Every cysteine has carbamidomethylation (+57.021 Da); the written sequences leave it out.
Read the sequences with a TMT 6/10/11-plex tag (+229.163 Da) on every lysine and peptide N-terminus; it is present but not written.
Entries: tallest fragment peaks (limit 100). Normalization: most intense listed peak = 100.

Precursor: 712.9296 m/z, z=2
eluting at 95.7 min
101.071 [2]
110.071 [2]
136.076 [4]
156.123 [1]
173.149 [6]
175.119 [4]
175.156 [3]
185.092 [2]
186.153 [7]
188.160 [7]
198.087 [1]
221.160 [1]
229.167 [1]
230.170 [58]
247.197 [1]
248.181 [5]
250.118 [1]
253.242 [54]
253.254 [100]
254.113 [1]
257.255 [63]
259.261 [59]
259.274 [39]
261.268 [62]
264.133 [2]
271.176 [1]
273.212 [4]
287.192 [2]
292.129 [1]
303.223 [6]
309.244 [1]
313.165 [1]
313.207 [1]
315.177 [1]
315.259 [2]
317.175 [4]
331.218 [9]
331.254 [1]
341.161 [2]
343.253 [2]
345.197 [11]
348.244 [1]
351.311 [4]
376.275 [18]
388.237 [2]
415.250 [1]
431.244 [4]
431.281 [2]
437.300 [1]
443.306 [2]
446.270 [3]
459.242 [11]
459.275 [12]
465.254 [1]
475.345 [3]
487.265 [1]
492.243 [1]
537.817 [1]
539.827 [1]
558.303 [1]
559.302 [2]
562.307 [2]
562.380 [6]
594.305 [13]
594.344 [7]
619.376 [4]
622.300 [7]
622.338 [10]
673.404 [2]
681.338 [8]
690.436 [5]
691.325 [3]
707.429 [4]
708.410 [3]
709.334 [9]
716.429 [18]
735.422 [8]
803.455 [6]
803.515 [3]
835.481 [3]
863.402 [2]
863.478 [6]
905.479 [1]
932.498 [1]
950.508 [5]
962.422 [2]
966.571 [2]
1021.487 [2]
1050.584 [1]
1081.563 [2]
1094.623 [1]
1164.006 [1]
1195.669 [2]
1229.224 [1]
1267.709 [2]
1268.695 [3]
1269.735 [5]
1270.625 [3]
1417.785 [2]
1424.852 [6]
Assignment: TQYLQSVK, 90%
Mods: only the fixed ones | Formula: C59[13C]8H111N13[15N]2O18 | Cleavages seen: 7 of 7 | Organism: Mytilus galloprovincialis
Annotation: immonium Q at 101.071, immonium Y at 136.076, whole tag at 230.170, a1 at 303.223, b1 at 331.218, y1 at 376.275, a2 at 431.281, b2 at 459.275, y2 at 475.345, y3 at 562.380, a3 at 594.344, b3 at 622.338, y4-NH3 at 673.404, y4 at 690.436, a4 at 707.429, b4 at 735.422, y5 at 803.515, a5 at 835.481, b5 at 863.478, b6-H2O at 932.498, b6 at 950.508, y6 at 966.571, y7 at 1094.623, p at 1424.852

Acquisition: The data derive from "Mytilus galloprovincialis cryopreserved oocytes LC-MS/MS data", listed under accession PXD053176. Source organism: Mytilus galloprovincialis. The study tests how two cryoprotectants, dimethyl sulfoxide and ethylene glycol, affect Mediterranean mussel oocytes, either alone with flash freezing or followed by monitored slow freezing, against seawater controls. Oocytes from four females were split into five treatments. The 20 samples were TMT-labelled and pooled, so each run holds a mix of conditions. Conditions of this sample: material: oocytes; multiplexed conditions: seawater control, DMSO 1.5 M, ethylene glycol 1.5 M, each cryoprotectant with flash freezing or monitored slow freezing; fraction: 5. The proteins were cleaved with trypsin. Instrument for these spectra: LTQ Orbitrap Elite.